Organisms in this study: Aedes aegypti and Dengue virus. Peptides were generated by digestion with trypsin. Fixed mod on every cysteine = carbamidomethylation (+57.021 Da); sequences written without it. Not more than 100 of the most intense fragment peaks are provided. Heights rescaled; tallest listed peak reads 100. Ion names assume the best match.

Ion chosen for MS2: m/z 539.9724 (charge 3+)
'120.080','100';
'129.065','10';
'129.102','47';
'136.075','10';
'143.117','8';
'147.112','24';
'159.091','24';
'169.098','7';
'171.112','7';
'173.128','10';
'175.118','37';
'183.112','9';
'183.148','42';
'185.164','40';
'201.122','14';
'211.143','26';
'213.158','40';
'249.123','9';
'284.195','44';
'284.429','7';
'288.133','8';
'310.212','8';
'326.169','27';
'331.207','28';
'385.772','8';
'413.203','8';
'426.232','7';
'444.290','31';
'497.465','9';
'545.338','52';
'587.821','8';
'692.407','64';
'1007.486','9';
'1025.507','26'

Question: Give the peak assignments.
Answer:
m/z 175.118: y1 +R
m/z 331.207: y3 +GV
m/z 444.290: y4 +I
m/z 545.338: y5 +T
m/z 692.407: y6 +F
m/z 1025.507: y9 +DSM
m/z 213.158: b2 +LV
m/z 284.195: b3 +A
m/z 1007.486: y9-H2O
m/z 185.164: a2
m/z 143.117: internal VA-CO
m/z 171.112: internal VA
m/z 183.148: internal PL-CO
m/z 211.143: internal PL
m/z 249.123: internal FT
m/z 310.212: internal VPL
m/z 326.169: internal PLD
m/z 413.203: internal PLDS
m/z 120.080: immonium F

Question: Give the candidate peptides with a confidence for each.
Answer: {"LVAVPLDSMFTIGVR": "99%"}

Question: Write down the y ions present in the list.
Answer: y1, y3, y4, y5, y6 and y9.

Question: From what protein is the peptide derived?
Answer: Sortilin-related receptor (5579851, A0A6I8T8D6, Aedes aegypti), residues 2065 to 2079; the same sequence is also encoded elsewhere (other genes: 1).

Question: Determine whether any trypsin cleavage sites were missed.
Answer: The peptide contains none.